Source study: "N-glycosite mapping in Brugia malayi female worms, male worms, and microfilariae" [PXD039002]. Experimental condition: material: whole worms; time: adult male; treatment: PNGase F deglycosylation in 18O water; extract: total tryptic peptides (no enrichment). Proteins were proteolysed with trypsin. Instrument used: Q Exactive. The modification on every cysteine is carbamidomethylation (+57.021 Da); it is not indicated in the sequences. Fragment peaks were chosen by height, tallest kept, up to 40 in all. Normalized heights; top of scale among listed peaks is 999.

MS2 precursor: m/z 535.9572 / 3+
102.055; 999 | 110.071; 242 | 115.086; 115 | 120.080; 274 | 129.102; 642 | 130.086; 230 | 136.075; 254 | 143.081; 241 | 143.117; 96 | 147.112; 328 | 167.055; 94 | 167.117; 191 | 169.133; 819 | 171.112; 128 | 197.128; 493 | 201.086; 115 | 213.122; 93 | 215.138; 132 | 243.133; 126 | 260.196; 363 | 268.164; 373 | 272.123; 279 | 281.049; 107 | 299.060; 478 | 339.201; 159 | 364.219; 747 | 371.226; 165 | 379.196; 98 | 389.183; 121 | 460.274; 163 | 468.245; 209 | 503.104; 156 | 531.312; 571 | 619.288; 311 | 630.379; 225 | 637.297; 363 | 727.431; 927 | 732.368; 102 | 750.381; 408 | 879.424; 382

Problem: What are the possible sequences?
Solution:
  KMEFTLEPVAAELK (confident)

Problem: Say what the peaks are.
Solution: 147.11 y1; 260.20 y2; 460.27 y4; 531.31 y5; 630.38 y6; 727.43 y7; 364.22 y7^2+; 389.18 b3; 637.30 b5; 750.38 b6; 879.42 b7; 129.10 y1-18; 130.09 y1-17; 371.23 y3-18; 619.29 b5-18; 732.37 b6-18; 115.09 internal AA-28; 143.08 internal AA; 143.12 internal VA-28; 169.13 internal PV-28; 171.11 internal VA; 197.13 internal PV; 201.09 internal AE; 215.14 internal TL; 243.13 internal LE; 268.16 internal PVA; 272.12 internal AAE; 339.20 internal PVAA; 468.25 internal PVAAE; 102.06 immonium E; 120.08 immonium F

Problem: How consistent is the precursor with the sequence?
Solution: Error in ppm: +0.9 (calculated m/z 535.9567).